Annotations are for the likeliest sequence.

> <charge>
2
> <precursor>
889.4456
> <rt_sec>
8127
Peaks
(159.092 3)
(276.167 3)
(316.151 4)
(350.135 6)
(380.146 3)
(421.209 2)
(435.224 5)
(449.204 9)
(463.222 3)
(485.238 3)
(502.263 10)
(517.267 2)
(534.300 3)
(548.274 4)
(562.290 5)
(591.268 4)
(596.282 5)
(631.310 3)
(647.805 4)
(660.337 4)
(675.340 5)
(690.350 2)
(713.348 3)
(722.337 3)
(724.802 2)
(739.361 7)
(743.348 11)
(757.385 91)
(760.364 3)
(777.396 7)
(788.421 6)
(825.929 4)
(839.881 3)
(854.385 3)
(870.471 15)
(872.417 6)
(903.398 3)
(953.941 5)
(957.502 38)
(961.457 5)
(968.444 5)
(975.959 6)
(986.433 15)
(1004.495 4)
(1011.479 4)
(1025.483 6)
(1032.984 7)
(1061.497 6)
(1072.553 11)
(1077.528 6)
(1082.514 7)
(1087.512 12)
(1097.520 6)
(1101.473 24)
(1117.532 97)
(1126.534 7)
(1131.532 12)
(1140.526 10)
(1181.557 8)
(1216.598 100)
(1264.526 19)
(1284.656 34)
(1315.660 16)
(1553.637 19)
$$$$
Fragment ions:
276.167 y2 +TR
502.263 y4 +PE
660.337 y6 +GT
757.385 y7 +P
870.471 y8 +L
957.502 y9 +S
1117.532 y10 +C[Carbamidomethyl]
1216.598 y11 +V
1315.660 y12 +V
316.151 b3 +ISD
463.222 b4 +F
562.290 b5 +V
485.238 y4-NH3
435.224 a4
350.135 int SDF
449.204 int SDFV
First choice: ISDFVVC[Carbamidomethyl]SLPGTPETR [99%]
Modified residues: carbamidomethylation on C7
Formula: C77H124N20O26S
Monoisotopic mass: 1776.8716 Da
Cleavages seen: 10 of 15
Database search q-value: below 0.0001
Measured neutral mass: 1776.877 Da
Order not fixed by the main ion series: I1-D3, G11-T12, P13-E14, T15-R16

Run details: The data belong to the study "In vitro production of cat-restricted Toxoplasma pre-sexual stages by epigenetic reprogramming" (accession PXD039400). Species listed for the study: Homo sapiens and Toxoplasma gondii RH. Sample conditions: strain: RH AP2XII-1 mAID / AP2XI-2 mAID; material: infected human foreskin fibroblast cells; genotype: AP2XII-1 and AP2XI-2 conditional double knockdown (auxin-inducible degron); treatment: indole-3-acetic acid (AP2 depletion); time: 48 h; medium: DMEM with 10% fetal bovine serum. The sample was digested using trypsin. Mass spectrometer: Q Exactive HF.